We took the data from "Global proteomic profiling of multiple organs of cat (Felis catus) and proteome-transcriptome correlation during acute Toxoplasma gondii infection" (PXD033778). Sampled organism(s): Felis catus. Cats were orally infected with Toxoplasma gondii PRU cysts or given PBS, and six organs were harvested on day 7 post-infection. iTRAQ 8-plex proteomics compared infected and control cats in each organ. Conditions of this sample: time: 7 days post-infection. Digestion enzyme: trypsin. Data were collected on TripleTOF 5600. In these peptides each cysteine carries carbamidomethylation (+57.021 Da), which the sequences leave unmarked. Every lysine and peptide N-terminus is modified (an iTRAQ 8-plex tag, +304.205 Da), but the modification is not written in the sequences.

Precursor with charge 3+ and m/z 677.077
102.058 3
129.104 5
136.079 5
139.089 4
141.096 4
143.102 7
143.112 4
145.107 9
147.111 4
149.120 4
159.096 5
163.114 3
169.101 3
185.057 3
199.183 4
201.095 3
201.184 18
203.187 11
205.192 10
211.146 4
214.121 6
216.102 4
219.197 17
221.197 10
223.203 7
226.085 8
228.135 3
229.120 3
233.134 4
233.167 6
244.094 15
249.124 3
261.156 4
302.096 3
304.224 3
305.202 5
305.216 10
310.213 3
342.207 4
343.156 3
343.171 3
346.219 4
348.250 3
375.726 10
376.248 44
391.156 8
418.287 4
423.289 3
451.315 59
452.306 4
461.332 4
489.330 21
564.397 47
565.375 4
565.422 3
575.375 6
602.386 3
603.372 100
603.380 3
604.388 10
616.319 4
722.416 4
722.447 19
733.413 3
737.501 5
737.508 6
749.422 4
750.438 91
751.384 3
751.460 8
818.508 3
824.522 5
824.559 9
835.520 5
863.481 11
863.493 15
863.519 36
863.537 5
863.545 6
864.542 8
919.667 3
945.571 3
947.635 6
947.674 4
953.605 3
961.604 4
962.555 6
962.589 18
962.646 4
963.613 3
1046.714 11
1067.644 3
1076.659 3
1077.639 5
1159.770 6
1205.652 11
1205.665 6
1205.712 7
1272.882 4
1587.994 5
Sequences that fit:
- ALNFLVNEFLLK (99%)
Modifications: only the fixed ones
Molecular formula: C83[13C]14H157N21[15N]2O23
Theoretical neutral mass: 2028.2233 Da
Matched intensity: 39%
Backbone bonds with an ion: 10 of 11
Protein match: RAB11 binding and LisH domain, coiled-coil and HEAT repeat containing (RELCH, A0ABI7Z0H9)
Protein positions: 259-270
Species: Felis catus
Measured neutral mass: 2028.209 Da
Order not fixed by the main ion series: F9-L10
Fragment assignments: 348.250 a1 | 376.248 b1 | 391.156 int NEF | 451.315 y1 | 461.332 a2 | 489.330 b2 | 564.397 y2 | 575.375 a3 | 603.380 b3 | 722.447 a4 | 733.413 b4-NH3 | 750.438 b4 | 818.508 y11-H2O 2+ | 824.559 y4 | 863.537 b5 | 945.571 b6-NH3 | 953.605 y5 | 962.589 b6 | 1067.644 y6 | 1076.659 b7 | 1205.665 b8